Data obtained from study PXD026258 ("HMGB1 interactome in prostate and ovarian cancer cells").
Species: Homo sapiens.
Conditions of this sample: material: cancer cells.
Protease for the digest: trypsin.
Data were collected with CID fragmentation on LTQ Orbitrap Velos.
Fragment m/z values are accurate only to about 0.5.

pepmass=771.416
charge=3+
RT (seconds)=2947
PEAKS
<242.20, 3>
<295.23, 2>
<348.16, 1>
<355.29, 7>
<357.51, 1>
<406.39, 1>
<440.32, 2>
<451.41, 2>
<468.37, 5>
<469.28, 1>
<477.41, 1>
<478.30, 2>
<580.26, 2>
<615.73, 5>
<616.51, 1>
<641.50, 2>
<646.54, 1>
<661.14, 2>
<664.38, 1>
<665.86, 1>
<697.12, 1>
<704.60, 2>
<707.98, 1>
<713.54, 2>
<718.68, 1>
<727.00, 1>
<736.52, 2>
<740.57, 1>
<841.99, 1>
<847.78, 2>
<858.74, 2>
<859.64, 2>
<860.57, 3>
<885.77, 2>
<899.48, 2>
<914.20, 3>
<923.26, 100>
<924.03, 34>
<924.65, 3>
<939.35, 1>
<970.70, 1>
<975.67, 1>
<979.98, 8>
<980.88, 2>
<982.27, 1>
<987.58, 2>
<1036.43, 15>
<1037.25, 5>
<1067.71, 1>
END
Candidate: LQLLPPSRPPPEPEPGTMVEK - 0.90
Mods: none; Molecular formula: C104H170N26O31S; Calculated mass: 2311.2246 Da; Explained intensity: 62%; Bond coverage: 4 of 20; Protein: Protein Aster-A (GRAMD1A, Q96CP6); Location: 23-43; Organism: Homo sapiens; Order taken from the database: L1-Q2, P5-R8, P9-K21
Fragment assignments:
923.26: y17^2
1036.43: y19^2
979.98: y18^2
355.29: b3
468.37: b4
615.73: y17^3
914.20: y17-H2O^2
242.20: b2
440.32: a4
704.60: y13^2
469.28: b4 isotope